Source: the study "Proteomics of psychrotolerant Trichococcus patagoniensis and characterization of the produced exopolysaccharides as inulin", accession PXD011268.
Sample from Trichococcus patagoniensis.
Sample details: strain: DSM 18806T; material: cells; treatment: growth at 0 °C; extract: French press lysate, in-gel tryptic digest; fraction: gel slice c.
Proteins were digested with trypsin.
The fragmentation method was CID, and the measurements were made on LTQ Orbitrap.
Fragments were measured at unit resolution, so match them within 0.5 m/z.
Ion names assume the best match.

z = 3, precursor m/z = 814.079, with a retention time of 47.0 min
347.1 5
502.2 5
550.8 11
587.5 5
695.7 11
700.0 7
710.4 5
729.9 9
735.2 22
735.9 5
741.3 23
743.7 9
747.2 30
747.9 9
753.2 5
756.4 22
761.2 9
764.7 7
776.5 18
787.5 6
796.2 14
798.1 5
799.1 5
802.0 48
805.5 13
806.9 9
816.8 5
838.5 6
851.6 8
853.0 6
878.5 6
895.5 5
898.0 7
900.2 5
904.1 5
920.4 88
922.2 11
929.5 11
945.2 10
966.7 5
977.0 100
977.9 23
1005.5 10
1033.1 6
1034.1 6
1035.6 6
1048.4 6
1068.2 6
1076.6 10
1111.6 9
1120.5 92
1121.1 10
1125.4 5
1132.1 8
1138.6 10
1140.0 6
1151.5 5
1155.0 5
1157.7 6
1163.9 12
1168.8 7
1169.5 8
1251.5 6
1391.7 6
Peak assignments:
700.0,y13 2+
741.3,y7-NH3
747.2,y21 3+ or y14-H2O 2+
756.4,y14 2+
776.5,y22 3+
878.5,y8-NH3
895.5,y8
920.4,y17 2+
929.5,b9
977.0,y18 2+
1048.4,y10-NH3
1111.6,y21-H2O 2+
1120.5,y21 2+
1138.6,b22-H2O 2+
1163.9,y22 2+
1251.5,y12
First choice: ISSSLLNDVLM[Oxidation]DAVAHNPTPSDK
Confidence: very strong, 99%
Modified residues: oxidation on M11
Calculated mass: 2439.1952 Da
Explained intensity: 51%
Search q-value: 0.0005
From protein: GTPase Der (der, A0A2T5ILJ8)
Residues: 355-377